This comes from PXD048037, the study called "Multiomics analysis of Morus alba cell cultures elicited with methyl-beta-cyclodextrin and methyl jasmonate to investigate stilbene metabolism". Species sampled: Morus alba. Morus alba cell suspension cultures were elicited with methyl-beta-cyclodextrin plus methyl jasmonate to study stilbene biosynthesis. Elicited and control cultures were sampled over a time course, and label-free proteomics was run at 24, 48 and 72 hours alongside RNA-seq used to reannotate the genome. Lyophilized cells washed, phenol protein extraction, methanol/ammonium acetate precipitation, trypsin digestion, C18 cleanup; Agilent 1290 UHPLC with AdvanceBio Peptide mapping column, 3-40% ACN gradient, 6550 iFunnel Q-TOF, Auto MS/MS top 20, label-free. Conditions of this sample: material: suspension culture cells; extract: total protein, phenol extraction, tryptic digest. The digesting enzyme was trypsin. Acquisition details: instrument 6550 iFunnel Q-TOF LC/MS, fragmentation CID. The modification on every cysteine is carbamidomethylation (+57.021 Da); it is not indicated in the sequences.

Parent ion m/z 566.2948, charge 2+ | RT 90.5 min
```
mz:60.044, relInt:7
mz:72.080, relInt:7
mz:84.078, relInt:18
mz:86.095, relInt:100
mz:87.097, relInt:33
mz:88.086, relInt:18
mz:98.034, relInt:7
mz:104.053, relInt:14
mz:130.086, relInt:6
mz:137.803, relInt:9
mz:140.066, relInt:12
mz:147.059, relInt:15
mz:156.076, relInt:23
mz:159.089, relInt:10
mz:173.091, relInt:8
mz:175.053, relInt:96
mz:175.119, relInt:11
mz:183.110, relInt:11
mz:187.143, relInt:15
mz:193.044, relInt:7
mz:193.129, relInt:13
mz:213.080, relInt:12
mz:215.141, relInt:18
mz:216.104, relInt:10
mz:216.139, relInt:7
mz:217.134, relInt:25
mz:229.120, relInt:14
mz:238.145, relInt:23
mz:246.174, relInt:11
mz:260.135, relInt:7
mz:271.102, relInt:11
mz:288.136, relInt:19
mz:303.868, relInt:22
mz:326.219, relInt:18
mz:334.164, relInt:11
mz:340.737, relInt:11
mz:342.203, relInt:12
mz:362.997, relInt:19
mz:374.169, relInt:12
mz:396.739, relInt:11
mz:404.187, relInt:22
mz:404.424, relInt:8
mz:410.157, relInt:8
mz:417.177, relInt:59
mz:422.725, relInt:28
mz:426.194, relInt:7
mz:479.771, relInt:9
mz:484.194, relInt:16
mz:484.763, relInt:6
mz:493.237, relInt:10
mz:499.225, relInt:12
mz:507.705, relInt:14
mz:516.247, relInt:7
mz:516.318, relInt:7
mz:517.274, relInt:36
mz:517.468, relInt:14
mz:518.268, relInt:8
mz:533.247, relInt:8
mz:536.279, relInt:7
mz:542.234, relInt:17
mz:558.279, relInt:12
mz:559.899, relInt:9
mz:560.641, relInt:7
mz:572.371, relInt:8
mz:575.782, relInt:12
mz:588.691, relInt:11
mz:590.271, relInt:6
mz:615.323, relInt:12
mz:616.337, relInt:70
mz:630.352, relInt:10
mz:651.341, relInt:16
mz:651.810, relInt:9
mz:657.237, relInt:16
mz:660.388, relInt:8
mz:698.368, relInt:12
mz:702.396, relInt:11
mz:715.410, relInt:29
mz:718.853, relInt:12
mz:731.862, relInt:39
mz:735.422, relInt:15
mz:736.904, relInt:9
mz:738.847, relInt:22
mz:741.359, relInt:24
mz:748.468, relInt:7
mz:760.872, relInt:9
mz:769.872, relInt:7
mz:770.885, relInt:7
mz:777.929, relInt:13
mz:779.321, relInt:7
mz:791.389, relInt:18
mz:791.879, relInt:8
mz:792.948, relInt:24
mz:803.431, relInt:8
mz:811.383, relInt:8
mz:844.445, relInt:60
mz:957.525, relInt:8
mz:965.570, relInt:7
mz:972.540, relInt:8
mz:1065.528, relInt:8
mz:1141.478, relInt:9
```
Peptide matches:
  [Carbamyl]-MIEVVLNDR 90%
Elemental formula: C47H82N14O16S
Calculated mass: 1130.5754 Da
Intensity explained: 38%
Backbone bonds with an ion: 7 of 8
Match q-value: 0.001
Stretches of unproven order: N7-D8
Peak identities:
mz,ion
72.08,imm(V)
86.10,imm(L/I)
104.05,imm(M)
147.06,a1
175.05,b1
175.12,y1
288.14,b2
342.20,IEV internal
404.19,y3
417.18,b3
422.73,y7^2
516.25,b4
517.27,y4
615.32,b5
616.34,y5
715.41,y6
844.45,y7
957.53,y8